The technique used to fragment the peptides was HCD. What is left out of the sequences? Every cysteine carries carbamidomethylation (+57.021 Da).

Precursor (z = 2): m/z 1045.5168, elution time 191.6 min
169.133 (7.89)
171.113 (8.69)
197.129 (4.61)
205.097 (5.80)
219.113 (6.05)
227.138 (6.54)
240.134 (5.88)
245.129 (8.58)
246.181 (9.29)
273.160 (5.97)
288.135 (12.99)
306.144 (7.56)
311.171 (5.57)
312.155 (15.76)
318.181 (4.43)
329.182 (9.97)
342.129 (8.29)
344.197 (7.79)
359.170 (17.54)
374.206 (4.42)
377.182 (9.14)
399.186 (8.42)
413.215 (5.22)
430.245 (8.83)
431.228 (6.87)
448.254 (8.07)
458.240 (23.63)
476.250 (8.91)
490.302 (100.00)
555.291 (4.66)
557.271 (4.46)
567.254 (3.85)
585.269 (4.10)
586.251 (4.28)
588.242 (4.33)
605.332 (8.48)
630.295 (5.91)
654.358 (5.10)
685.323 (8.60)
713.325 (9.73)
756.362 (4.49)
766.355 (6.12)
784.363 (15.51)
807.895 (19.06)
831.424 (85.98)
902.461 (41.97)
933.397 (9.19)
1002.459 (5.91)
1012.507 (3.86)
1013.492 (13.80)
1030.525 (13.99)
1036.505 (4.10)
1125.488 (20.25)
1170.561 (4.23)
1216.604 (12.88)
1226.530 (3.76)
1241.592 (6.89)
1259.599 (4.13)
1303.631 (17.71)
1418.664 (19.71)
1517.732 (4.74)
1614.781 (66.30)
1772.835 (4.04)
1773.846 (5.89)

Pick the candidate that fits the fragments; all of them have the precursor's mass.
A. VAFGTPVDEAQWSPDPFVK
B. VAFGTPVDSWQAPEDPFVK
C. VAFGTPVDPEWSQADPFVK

The answer is B, VAFGTPVDSWQAPEDPFVK.

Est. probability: 99%
Fragment annotation: internal-PV-CO at 169.133, b2 at 171.113, internal-PV at 197.129, internal-FG at 205.097, internal-AF at 219.113, internal-PF at 245.129, y2 at 246.181, internal-FGT-H2O at 288.135, internal-FGT at 306.144, internal-PVD at 312.155, b3 at 318.181, internal-PED at 342.129, internal-PFV at 344.197, internal-AFGT at 377.182, internal-PVDS at 399.186, a5 at 448.254, b5-H2O at 458.240, b5 at 476.250, y4 at 490.302, b6-H2O at 555.291, internal-PVDSW at 585.269, internal-PEDPF at 586.251, y5 at 605.332, b7-H2O at 654.358, internal-PEDPFV at 685.323, internal-PVDSWQ at 713.325, y14++ at 807.895, y7 at 831.424, y8 at 902.461, y9-H2O at 1012.507, y9-NH3 at 1013.492, y9 at 1030.525, parent-H2O++ at 1036.505, b11-H2O at 1170.561, y10 at 1216.604, b12-H2O at 1241.592, b12 at 1259.599, y11 at 1303.631, y12 at 1418.664, y13 at 1517.732, y14 at 1614.781, y16 at 1772.835, y16 isotope at 1773.846